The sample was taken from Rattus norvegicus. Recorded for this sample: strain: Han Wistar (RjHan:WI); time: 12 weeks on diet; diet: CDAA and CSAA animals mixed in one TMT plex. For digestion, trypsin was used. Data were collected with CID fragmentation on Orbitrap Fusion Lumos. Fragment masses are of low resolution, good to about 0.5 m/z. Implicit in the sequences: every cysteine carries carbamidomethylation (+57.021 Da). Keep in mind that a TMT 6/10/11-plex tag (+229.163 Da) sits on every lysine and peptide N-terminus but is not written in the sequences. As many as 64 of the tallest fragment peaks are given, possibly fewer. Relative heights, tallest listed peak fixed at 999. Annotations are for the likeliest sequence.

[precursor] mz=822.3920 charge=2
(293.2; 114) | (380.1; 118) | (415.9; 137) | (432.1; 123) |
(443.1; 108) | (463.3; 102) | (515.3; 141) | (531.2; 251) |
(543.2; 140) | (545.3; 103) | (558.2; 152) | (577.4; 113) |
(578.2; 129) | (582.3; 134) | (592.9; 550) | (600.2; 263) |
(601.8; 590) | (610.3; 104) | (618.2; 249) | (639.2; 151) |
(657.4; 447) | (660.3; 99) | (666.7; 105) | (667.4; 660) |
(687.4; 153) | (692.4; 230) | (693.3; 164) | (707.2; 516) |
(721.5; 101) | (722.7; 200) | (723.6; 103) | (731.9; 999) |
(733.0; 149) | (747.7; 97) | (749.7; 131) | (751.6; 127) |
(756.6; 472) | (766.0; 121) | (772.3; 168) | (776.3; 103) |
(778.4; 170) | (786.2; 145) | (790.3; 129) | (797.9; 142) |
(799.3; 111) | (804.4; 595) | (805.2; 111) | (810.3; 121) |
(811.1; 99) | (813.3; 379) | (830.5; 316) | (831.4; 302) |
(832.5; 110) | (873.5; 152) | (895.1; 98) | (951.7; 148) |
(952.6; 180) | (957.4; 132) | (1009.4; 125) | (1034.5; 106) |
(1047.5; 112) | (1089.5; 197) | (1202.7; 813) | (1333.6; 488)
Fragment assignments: y2-H2O = 293.2, b4 = 687.4, prec-H2O++ = 813.3, b6 = 873.5, y8 = 957.4, b8 = 1089.5, b9 = 1202.7, b10 = 1333.6
Assignment: GITWGEDTLMEY
Posterior probability: 90%
Competing matches: none found
Theoretical neutral mass: 1642.7752 Da; Precursor error: -3.5 ppm; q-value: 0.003; Measured neutral mass: 1642.769 Da